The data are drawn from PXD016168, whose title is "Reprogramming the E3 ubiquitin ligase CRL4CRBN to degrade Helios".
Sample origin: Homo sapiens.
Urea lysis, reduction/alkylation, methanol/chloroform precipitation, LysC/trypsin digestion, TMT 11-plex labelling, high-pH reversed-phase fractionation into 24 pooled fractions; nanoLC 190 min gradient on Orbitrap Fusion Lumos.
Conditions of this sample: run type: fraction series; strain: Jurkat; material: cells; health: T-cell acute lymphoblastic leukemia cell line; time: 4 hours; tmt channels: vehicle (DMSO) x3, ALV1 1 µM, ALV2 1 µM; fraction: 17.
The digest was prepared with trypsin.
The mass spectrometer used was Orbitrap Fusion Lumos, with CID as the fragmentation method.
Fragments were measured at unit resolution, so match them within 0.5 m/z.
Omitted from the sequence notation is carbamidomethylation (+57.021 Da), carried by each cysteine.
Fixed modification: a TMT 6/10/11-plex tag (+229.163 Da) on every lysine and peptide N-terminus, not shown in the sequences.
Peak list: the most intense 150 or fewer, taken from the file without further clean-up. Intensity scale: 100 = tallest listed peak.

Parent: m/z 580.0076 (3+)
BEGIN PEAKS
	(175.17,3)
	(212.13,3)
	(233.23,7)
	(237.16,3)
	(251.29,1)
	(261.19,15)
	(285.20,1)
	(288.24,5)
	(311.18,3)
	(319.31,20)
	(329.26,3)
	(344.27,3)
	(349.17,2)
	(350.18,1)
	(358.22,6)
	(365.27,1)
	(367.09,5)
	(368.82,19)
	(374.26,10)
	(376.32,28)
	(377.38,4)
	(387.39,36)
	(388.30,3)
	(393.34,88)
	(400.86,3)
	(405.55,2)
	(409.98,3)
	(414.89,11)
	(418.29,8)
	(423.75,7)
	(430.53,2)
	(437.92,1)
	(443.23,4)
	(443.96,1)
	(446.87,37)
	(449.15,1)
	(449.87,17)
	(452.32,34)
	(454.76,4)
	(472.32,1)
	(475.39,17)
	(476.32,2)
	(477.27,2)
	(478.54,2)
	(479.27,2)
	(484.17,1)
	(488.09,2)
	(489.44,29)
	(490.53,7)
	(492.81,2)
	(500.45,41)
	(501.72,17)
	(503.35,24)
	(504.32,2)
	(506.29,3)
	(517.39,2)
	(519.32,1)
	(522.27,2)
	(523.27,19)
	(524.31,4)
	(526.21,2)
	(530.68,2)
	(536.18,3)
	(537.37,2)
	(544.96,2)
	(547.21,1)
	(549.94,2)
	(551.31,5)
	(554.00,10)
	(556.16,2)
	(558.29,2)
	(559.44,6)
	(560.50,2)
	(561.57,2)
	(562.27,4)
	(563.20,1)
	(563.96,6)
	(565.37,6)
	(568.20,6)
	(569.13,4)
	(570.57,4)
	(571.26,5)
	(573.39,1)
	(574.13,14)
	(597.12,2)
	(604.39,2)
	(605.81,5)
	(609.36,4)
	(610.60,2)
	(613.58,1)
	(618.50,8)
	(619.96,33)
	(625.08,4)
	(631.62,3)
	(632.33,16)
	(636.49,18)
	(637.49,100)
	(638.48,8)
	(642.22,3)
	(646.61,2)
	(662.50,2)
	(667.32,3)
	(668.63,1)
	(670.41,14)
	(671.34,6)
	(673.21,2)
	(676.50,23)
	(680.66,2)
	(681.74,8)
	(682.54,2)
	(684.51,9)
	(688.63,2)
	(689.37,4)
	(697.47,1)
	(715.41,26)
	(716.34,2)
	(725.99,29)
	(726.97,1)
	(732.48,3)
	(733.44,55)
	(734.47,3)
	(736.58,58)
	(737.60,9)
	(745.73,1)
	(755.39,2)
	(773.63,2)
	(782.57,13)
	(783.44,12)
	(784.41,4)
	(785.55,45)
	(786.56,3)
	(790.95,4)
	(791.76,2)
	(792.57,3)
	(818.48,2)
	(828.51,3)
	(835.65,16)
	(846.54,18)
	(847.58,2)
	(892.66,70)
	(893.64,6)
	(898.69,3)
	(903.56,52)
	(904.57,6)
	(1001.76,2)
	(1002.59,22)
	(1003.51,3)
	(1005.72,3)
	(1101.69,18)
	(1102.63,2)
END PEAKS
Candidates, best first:
  SADETIGVVHLVLR (99%)
Molecular formula: C74[13C]4H133N20[15N]O23 | Matched intensity: 58% | Bond coverage: 11 of 13 | Source protein: E3 ubiquitin-protein ligase RNF213 (RNF213, Q63HN8) | Protein positions: 4634-4647 | Organism: Homo sapiens | Neutral mass: 1737.001 Da | Specificity: one end was not made by the enzyme
Fragment assignments:
* 175.17 = y1
* 288.24 = y2
* 387.39 = y3
* 500.45 = y4
* 637.49 = y5
* 319.31 = y5(2+)
* 736.58 = y6
* 368.82 = y6(2+)
* 835.65 = y7
* 892.66 = y8
* 446.87 = y8(2+)
* 1005.72 = y9
* 554.00 = y10(2+)
* 618.50 = y11(2+)
* 503.35 = b3
* 632.33 = b4
* 733.44 = b5
* 846.54 = b6
* 903.56 = b7
* 452.32 = b7(2+)
* 1002.59 = b8
* 501.72 = b8(2+)
* 1101.69 = b9
* 619.96 = b10(2+)
* 725.99 = b12(2+)
* 782.57 = b13(2+)
* 715.41 = b5-H2O
* 828.51 = b6-H2O
* 475.39 = a3
* 574.13 = p-H2O(3+)
* 504.32 = b3 iso1
* 638.48 = y5 iso1
* 716.34 = b5-H2O iso1
* 734.47 = b5 iso1
* 737.60 = y6 iso1
* 847.58 = b6 iso1
* 893.64 = y8 iso1
* 904.57 = b7 iso1
* 1003.51 = b8 iso1
* 1102.63 = b9 iso1